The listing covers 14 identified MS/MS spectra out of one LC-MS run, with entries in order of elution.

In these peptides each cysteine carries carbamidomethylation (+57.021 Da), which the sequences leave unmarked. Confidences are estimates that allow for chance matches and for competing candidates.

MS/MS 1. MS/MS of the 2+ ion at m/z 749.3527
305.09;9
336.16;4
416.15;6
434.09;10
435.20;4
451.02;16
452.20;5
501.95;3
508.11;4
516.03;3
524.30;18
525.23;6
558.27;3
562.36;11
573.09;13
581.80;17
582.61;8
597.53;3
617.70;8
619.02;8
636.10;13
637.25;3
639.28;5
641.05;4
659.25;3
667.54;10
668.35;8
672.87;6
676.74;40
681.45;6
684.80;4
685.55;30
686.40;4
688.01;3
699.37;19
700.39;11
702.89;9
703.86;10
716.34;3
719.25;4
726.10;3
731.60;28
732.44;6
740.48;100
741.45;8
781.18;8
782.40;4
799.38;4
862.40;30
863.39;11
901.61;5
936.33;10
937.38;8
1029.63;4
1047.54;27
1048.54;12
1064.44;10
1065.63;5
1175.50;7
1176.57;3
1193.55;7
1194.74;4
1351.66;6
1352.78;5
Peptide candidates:
- YGDDGKYHKESAK | 99%
Protein: Alpha,alpha-phosphotrehalase (HNR31_002610, A0A7W0C0L9)
Protein positions: 339-351
Fragment matches: 305.09 y3, 434.09 y4, 562.36 y5, 699.37 y6, 862.40 y7, 1047.54 y9, 524.30 y9^2+, 581.80 y10^2+, 639.28 y11^2+, 336.16 b3, 451.02 b4, 508.11 b5, 636.10 b6, 799.38 b7, 936.33 b8, 1064.44 b9, 1193.55 b10, 1351.66 b12, 676.74 b12^2+, 416.15 y4-H2O, 681.45 y6-H2O, 1029.63 y9-H2O, 781.18 b7-H2O, 1175.50 b10-H2O, 740.48 prec-H2O^2+, 452.20 b4 M+1, 637.25 b6 M+1, 700.39 y6 M+1, 863.39 y7 M+1, 1048.54 y9 M+1, 1065.63 b9 M+1, 1194.74 b10 M+1, 1352.78 b12 M+1

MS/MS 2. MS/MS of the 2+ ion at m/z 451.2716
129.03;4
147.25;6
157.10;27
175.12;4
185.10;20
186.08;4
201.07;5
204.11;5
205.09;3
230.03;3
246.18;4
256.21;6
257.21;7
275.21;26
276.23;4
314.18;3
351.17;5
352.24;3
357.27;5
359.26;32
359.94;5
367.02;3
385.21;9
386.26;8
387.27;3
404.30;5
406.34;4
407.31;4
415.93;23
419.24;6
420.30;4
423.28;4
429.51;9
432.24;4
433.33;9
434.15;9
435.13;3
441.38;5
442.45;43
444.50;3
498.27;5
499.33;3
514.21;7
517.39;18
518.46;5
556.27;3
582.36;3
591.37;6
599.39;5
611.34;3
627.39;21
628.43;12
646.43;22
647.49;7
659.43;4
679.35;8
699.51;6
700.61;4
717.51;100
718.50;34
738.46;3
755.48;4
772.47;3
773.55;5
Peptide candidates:
- ALAEIEKK | 99%
Protein: Chromosomal replication initiator protein DnaA (dnaA, A0A7W0BY94)
Protein positions: 11-18
Fragment matches: 147.25 y1, 275.21 y2, 404.30 y3, 517.39 y4, 646.43 y5, 717.51 y6, 359.26 y6^2+, 415.93 y7^2+, 185.10 b2, 256.21 b3, 385.21 b4, 498.27 b5, 627.39 b6, 755.48 b7, 257.21 y2-H2O, 699.51 y6-H2O, 738.46 b7-NH3, 157.10 a2, 357.27 a4, 599.39 a6, 442.45 prec-H2O^2+, 518.46 y4 M+1, 647.49 y5 M+1, 718.50 y6 M+1

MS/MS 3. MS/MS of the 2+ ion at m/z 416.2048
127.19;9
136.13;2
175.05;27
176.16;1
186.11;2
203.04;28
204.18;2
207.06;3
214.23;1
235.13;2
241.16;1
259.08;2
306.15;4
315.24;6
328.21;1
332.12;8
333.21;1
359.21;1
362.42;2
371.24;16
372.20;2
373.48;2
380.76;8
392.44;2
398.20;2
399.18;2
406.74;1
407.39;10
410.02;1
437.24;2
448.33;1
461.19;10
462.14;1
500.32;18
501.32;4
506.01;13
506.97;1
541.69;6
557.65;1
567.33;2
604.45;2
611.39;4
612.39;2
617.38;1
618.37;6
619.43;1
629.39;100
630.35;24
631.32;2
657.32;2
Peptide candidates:
- AMEEPVR | 99%
Protein: Chaperonin GroEL (groEL, A0A7V9ZA54)
Protein positions: 443-449
Fragment matches: 371.24 y3, 500.32 y4, 629.39 y5, 380.76 y6^2+, 203.04 b2, 332.12 b3, 461.19 b4, 611.39 y5-H2O, 175.05 a2 or y1, 407.39 prec-H2O^2+, 372.20 y3 M+1, 462.14 b4 M+1, 501.32 y4 M+1, 630.35 y5 M+1

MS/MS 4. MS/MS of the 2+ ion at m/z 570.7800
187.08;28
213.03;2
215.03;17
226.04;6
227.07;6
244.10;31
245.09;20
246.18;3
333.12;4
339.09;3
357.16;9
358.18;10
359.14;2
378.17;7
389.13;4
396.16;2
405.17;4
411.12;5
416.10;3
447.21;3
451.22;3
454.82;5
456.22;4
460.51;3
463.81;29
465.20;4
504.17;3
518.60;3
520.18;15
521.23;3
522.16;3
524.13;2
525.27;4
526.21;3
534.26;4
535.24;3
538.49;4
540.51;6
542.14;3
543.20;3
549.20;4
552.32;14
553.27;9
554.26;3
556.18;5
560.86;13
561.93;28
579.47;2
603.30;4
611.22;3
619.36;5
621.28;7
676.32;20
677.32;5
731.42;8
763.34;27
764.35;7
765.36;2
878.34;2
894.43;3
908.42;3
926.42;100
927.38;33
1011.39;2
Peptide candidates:
- TIYSGVDTER | 99%
Protein: Spore coat protein SA (HNR31_002891, A0A7W0BYU9)
Protein positions: 160-169
Fragment matches: 405.17 y3, 520.18 y4, 619.36 y5, 676.32 y6, 763.34 y7, 926.42 y8, 463.81 y8^2+, 215.03 b2, 378.17 b3, 465.20 b4, 621.28 b6, 908.42 y8-H2O, 447.21 b4-H2O, 504.17 b5-H2O, 603.30 b6-H2O, 187.08 a2, 561.93 prec-H2O^2+, 521.23 y4 M+1, 677.32 y6 M+1, 764.35 y7 M+1, 927.38 y8 M+1

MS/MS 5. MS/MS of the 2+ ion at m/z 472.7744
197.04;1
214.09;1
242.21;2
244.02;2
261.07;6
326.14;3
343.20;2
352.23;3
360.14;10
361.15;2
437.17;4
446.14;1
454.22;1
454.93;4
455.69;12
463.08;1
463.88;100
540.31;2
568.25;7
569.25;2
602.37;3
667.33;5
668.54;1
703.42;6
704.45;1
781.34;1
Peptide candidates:
- QLTEIVNK | 98%
Protein: Starvation-inducible DNA-binding protein (HNR31_000650, A0A7V9Z4N7)
Protein positions: 7-14
Fragment matches: 261.07 y2, 360.14 y3, 602.37 y5, 703.42 y6, 352.23 y6^2+, 242.21 b2, 326.14 b3-NH3, 568.25 b5-NH3, 667.33 b6-NH3, 463.88 prec-H2O^2+, 361.15 y3 M+1, 569.25 b5-NH3 M+1, 704.45 y6 M+1

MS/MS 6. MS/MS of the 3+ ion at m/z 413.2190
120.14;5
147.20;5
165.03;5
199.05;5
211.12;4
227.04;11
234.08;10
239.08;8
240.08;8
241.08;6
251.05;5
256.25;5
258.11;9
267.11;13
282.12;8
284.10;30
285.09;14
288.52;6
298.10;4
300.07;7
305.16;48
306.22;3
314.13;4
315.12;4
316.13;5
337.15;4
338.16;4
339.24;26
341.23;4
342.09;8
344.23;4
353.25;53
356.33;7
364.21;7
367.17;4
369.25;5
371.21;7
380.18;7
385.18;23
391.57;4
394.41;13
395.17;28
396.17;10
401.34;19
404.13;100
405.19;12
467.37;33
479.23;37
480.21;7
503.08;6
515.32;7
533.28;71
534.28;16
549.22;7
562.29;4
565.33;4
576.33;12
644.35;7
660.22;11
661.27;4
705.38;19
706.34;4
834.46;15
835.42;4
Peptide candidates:
- IHIDPEEVASK | 99%
Protein: Malate dehydrogenase (Oxaloacetate-decarboxylating) (HNR31_000546, A0A7V9Z4C8)
Protein positions: 392-402
Fragment matches: 147.20 y1, 234.08 y2, 305.16 y3, 404.13 y4, 533.28 y5, 267.11 y5^2+, 380.18 y7^2+, 251.05 b2, 364.21 b3, 479.23 b4, 576.33 b5, 705.38 b6, 353.25 b6^2+, 834.46 b7, 467.37 b8^2+, 258.11 y5-H2O^2+, 644.35 y6-H2O, 405.19 y4 M+1, 480.21 b4 M+1, 534.28 y5 M+1, 706.34 b6 M+1, 835.42 b7 M+1

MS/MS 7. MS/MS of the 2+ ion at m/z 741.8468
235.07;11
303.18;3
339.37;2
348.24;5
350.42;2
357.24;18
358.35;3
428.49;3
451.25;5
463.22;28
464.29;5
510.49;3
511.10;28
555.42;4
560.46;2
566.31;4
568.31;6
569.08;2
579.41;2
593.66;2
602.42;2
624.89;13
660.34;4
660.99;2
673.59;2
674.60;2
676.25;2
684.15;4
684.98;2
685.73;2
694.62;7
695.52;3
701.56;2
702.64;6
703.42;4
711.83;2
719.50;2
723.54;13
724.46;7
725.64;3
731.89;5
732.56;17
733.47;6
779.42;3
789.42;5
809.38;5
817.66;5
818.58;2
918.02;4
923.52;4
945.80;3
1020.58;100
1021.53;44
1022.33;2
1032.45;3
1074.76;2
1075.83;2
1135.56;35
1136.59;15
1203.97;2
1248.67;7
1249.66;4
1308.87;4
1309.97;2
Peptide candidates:
- YALDPNDQDYIR | 99%
Protein: Sporulation-control protein (HNR31_002196, A0A7W0BYX0)
Protein positions: 122-133
Fragment matches: 451.25 y3, 566.31 y4, 809.38 y6, 923.52 y7, 1020.58 y8, 511.10 y8^2+, 1135.56 y9, 568.31 y9^2+, 1248.67 y10, 624.89 y10^2+, 660.34 y11^2+, 235.07 b2, 348.24 b3, 463.22 b4, 789.42 b7, 1032.45 b9, 732.56 prec-H2O^2+, 464.29 b4 M+1, 1021.53 y8 M+1, 1136.59 y9 M+1, 1249.66 y10 M+1

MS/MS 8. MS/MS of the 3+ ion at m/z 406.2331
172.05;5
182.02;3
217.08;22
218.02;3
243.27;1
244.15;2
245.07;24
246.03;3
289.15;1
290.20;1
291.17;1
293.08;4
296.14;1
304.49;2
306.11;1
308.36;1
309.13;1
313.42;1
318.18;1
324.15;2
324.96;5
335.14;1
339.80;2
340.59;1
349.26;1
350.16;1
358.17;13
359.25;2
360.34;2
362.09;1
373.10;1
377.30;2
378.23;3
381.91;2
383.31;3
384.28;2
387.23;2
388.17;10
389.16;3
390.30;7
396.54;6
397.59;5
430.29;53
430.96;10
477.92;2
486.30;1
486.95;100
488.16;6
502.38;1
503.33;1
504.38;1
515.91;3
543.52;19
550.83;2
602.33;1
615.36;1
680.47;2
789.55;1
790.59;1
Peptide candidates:
- MILPFKPSGAR | 99%
Protein: Protein involved in sex pheromone biosynthesis (HNR31_003673, A0A7W0C128)
Protein positions: 52-62
Fragment matches: 390.30 y4, 244.15 y5^2+, 430.29 y8^2+, 486.95 y9^2+, 324.96 y9^3+, 543.52 y10^2+, 245.07 b2, 358.17 b3, 217.08 a2, 359.25 b3 M+1

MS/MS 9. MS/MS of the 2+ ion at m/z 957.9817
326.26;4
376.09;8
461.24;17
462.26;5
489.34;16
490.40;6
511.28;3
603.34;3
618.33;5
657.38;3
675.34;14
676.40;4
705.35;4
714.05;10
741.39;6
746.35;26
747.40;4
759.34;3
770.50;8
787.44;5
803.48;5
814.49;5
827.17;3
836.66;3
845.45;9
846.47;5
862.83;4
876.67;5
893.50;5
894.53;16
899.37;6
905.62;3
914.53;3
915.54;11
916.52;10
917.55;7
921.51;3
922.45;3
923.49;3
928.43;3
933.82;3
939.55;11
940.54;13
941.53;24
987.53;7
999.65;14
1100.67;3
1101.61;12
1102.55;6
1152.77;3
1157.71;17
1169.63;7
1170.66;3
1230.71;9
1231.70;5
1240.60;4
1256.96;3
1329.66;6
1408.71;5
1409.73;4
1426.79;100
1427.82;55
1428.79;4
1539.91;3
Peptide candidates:
- YPDIPVENAAVAGGAGTNAK | 99%
Protein: Probable sugar-binding periplasmic protein (HNR31_001300, A0A7V9Z5Y5)
Protein positions: 68-87
Fragment matches: 618.33 y7, 675.34 y8, 746.35 y9, 845.45 y10, 916.52 y11, 987.53 y12, 1101.61 y13, 1230.71 y14, 1329.66 y15, 1426.79 y16, 714.05 y16^2+, 1539.91 y17, 770.50 y17^2+, 876.67 y19^2+, 376.09 b3, 489.34 b4, 814.49 b7, 928.43 b8, 999.65 b9, 1169.63 b11, 1240.60 b12, 461.24 a4, 676.40 y8 M+1, 747.40 y9 M+1, 846.47 y10 M+1, 917.55 y11 M+1, 1102.55 y13 M+1, 1170.66 b11 M+1, 1231.70 y14 M+1, 1427.82 y16 M+1

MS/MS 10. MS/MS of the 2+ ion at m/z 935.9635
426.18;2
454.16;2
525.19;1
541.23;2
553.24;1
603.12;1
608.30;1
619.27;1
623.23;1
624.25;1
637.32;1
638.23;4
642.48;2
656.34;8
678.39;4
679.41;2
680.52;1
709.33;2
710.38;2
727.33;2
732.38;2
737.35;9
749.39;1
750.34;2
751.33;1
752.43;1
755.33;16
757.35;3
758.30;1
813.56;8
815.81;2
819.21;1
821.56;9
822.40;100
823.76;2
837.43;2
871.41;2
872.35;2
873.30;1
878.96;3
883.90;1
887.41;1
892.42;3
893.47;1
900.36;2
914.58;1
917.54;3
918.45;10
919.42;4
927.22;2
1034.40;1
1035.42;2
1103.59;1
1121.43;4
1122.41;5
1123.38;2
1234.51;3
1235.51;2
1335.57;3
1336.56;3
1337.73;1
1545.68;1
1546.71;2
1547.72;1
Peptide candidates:
- DLPPITLSYNTDDAHAK | 99%
Protein: Oligopeptide transport system substrate-binding protein (HNR31_001697, A0A7W0BXU7)
Protein positions: 390-406
Fragment matches: 656.34 y6, 757.35 y7, 1121.43 y10, 1234.51 y11, 1335.57 y12, 822.40 y15^2+, 750.34 b7, 638.23 y6-H2O, 751.33 b7 M+1, 758.30 y7 M+1, 1235.51 y11 M+1, 1336.56 y12 M+1

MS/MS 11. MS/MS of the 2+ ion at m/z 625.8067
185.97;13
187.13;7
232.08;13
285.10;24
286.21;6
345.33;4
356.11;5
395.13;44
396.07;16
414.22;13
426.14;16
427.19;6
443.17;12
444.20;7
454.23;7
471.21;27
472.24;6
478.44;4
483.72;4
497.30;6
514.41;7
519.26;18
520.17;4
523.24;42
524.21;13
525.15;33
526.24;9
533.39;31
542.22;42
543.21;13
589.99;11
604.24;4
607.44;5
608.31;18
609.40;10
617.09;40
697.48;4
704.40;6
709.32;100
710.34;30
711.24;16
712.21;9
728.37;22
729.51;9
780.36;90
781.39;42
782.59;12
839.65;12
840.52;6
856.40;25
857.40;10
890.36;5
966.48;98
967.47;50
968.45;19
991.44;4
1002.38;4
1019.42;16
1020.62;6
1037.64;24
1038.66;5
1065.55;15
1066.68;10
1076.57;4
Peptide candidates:
- ANVWAWQYGR | 99%
Protein: Rv2525c-like glycoside hydrolase-like domain-containing protein (HNR31_000955, A0A7V9Z5A9)
Protein positions: 186-195
Fragment matches: 232.08 y2, 395.13 y3, 523.24 y4, 709.32 y5, 780.36 y6, 966.48 y7, 483.72 y7^2+, 1065.55 y8, 533.39 y8^2+, 185.97 b2, 285.10 b3, 471.21 b4, 542.22 b5, 728.37 b6, 856.40 b7, 1019.42 b8, 1076.57 b9, 454.23 b4-NH3, 1002.38 b8-NH3, 443.17 a4, 991.44 a8, 617.09 prec-H2O^2+, 396.07 y3 M+1, 472.24 b4 M+1, 543.21 b5 M+1, 710.34 y5 M+1, 729.51 b6 M+1, 781.39 y6 M+1, 857.40 b7 M+1, 967.47 y7 M+1, 1020.62 b8 M+1, 1066.68 y8 M+1

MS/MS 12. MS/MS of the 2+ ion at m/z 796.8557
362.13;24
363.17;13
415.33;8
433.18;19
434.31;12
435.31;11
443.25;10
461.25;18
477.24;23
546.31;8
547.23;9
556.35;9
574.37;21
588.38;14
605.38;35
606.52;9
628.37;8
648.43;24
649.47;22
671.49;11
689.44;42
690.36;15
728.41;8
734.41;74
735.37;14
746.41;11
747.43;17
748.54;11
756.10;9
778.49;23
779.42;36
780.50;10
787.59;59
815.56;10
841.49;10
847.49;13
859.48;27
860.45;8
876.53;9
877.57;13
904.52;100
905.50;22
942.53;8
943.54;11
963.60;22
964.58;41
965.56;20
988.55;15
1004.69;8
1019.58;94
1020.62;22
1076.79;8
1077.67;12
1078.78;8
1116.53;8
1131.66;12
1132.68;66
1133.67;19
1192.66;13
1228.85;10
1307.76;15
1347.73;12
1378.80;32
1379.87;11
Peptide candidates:
- MDDVLDGLEQCAAR | 99%
Protein: DUF47 domain-containing protein (HNR31_002399, A0A7V9Z7X2)
Protein positions: 84-97
Fragment matches: 477.24 y4, 605.38 y5, 734.41 y6, 847.49 y7, 904.52 y8, 1019.58 y9, 1132.68 y10, 362.13 b3, 461.25 b4, 574.37 b5, 689.44 b6, 746.41 b7, 859.48 b8, 988.55 b9, 1116.53 b10, 1347.73 b12, 588.38 y5-NH3, 415.33 y7-H2O^2+, 443.25 b4-H2O, 556.35 b5-H2O, 728.41 b7-H2O, 841.49 b8-H2O, 433.18 a4, 546.31 a5, 787.59 prec-H2O^2+, 606.52 y5 M+1, 690.36 b6 M+1, 735.37 y6 M+1, 860.45 b8 M+1, 905.50 y8 M+1, 1020.62 y9 M+1, 1133.67 y10 M+1

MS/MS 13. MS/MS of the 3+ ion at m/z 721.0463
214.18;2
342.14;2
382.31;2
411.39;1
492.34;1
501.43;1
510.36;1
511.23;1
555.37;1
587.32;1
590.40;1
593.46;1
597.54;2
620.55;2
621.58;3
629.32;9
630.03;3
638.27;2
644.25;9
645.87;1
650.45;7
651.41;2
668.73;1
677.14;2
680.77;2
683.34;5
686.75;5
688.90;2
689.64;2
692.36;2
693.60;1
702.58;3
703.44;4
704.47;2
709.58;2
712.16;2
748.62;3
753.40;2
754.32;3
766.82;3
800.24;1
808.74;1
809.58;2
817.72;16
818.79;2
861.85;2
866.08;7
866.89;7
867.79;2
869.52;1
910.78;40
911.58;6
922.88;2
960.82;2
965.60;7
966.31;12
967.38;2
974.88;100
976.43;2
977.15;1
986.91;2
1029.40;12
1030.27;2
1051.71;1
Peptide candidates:
- NVQSVQEALANIETYPTKR | 90%
Protein: 5-methyltetrahydropteroyltriglutamate--homocysteine methyltransferase (metE, A0A7V9Z791)
Protein positions: 390-408
Fragment matches: 688.90 y12^2+, 817.72 y14^2+, 910.78 y16^2+, 974.88 y17^2+, 965.60 y17-H2O^2+, 966.31 y17-NH3^2+, 638.27 b6-H2O, 644.25 y17-H2O^3+ or y11-H2O^2+

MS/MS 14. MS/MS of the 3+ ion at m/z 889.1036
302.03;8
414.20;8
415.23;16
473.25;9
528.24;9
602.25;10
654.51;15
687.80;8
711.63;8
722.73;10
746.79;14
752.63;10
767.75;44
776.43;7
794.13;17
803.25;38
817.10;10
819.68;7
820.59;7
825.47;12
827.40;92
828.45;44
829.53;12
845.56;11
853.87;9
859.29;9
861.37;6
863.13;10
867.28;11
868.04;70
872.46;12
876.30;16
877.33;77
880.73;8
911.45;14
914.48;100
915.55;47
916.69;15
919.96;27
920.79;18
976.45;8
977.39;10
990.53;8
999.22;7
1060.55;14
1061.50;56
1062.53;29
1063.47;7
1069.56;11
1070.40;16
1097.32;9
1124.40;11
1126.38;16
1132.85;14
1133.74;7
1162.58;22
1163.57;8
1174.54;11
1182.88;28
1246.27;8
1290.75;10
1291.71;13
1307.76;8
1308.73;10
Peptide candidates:
- DWLLPHVQGQEAETFSPQEAVQR | 99%
Protein: Spore germination protein (HNR31_002846, A0A7W0BYT2)
Protein positions: 368-390
Fragment matches: 473.25 y4, 602.25 y5, 827.40 y7, 414.20 y7^2+, 914.48 y8, 1061.50 y9, 1162.58 y10, 1291.71 y11, 746.79 y13^2+, 1069.56 y19^2+, 1126.38 y20^2+, 1182.88 y21^2+, 302.03 b2, 415.23 b3, 528.24 b4, 861.37 b7, 1174.54 b10, 687.80 b12^2+, 752.63 b13^2+, 803.25 b14^2+, 876.30 b15^2+, 919.96 b16^2+, 1097.32 b19^2+, 1132.85 b20^2+, 1246.27 b22^2+, 1060.55 y19-H2O^2+, 794.13 b14-H2O^2+, 828.45 y7 M+1, 915.55 y8 M+1, 1062.53 y9 M+1, 1163.57 y10 M+1

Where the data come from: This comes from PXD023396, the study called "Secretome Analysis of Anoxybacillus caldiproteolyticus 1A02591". Sample origin: Thermaerobacillus caldiproteolyticus. Secreted proteases of a thermophilic deep-sea hydrothermal vent bacterium were surveyed to understand its role in organic nitrogen degradation. The strain was grown in casein medium and the culture supernatant proteome was analysed in a single run. Conditions of this sample: strain: 1A02591; material: culture supernatant (secretome); medium: casein medium (0.3% casein, 0.2% yeast extract, artificial seawater, pH 7.5); time: 12 h growth at 55°C; extract: TCA/acetone precipitated proteins, trypsin digest; genome: JAEILW000000000. Proteins were cut into peptides with trypsin. Setup: LTQ Orbitrap Elite, CID. Fragments were measured at unit resolution, so match them within 0.5 m/z.